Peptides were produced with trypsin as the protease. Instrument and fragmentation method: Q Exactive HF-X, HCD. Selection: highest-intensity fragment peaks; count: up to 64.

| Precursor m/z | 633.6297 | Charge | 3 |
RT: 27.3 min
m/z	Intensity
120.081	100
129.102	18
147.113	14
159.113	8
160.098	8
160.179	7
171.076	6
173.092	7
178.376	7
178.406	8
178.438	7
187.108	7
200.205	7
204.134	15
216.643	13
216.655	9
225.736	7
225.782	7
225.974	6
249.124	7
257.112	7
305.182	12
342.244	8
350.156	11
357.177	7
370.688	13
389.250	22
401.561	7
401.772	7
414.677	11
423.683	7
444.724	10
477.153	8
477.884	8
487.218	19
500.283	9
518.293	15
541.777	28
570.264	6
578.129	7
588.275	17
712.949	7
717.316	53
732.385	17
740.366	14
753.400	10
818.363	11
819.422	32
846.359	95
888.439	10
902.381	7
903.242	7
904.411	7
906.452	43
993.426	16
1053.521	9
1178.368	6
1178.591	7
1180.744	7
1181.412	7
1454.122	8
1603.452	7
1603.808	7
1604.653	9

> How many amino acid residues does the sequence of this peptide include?
It contains 16 residues.

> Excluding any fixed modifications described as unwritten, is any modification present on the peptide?
Yes. To be listed: a diglycine remnant of ubiquitin on K15.

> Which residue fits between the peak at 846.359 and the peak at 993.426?
They sit 147.067 apart, and that matches phenylalanine (F) (residue mass 147.068).

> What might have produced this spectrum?
RGSEGTEEFSSVDEK[GG]K (confident, 99%)

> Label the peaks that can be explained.
mz,ion
147.11,y1
389.25,y2
518.29,y3
732.39,y5
819.42,y6
906.45,y7
1053.52,y8
588.28,b6
717.32,b7
846.36,b8
423.68,b8++
993.43,b9
129.10,y1-H2O
500.28,y3-H2O
888.44,y7-H2O
444.72,y7-H2O++
570.26,b6-H2O
350.16,b7-H2O++
414.68,b8-H2O++
818.36,a8
159.11,internal SV-CO
187.11,internal SV
487.22,internal DEK[GG]
120.08,imm F